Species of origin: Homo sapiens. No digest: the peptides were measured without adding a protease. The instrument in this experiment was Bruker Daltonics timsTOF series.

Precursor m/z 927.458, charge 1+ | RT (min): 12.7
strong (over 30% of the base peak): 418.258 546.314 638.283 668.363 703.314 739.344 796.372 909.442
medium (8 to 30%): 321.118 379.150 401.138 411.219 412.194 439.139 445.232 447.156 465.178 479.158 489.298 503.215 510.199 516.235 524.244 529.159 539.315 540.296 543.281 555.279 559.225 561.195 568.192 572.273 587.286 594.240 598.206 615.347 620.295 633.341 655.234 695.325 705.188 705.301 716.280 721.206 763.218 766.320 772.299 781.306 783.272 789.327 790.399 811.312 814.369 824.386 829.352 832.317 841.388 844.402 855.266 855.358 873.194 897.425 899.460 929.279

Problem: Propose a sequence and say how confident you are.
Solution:
* MYSGAKTGL, 99%

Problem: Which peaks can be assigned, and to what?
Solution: 739.344 -> b7; 796.372 -> b8; 909.442 -> parent-H2O; 638.283 -> b6; 546.314 -> y6; 418.258 -> y4; 489.298 -> y5; 510.199 -> b5; 633.341 -> y7; 615.347 -> y7-H2O; 620.295 -> b6-H2O; 379.150 -> int(YSGA)

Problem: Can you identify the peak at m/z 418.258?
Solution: Peak at m/z 418.258, assigned y4: the last 4 residues (KTGL), charge 1+.

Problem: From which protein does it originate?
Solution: BUD13 homolog (BUD13, Q9BRD0), residues 422 to 430.

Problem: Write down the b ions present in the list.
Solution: b5, b6, b7 and b8.

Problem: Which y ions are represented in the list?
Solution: y4, y5, y6 and y7.